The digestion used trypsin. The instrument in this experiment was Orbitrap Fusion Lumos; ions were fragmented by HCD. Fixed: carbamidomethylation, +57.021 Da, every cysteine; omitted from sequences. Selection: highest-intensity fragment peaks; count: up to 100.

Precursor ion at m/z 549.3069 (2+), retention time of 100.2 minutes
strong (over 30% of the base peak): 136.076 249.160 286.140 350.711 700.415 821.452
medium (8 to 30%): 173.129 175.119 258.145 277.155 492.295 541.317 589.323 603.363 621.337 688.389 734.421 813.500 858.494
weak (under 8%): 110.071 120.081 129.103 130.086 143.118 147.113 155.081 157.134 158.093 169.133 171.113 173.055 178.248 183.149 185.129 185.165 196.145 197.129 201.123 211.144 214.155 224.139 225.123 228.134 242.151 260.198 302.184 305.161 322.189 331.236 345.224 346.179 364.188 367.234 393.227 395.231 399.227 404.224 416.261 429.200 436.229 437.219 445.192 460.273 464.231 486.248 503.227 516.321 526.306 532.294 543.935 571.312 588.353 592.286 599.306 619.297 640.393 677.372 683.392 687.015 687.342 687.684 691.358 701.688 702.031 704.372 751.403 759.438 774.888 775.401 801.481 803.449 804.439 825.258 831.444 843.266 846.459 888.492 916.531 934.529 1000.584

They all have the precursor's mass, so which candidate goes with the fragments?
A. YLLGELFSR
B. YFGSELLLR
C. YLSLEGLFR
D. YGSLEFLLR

C, sequence YLSLEGLFR. Count of matched b and y ions: 4 for A, 2 for B, 9 for C and 2 for D.

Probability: 0.99
Interpreted peaks: imm(F) (120.081); imm(Y) (136.076); y1-NH3 (158.093); y1 (175.119); a2 (249.160); b2 (277.155); y2-NH3 (305.161); y2 (322.189); b3-H2O (346.179); b3 (364.188); y4 (492.295); y5 (621.337); y6 (734.421); y7-H2O (803.449); y7 (821.452); y8-H2O (916.531); y8 (934.529)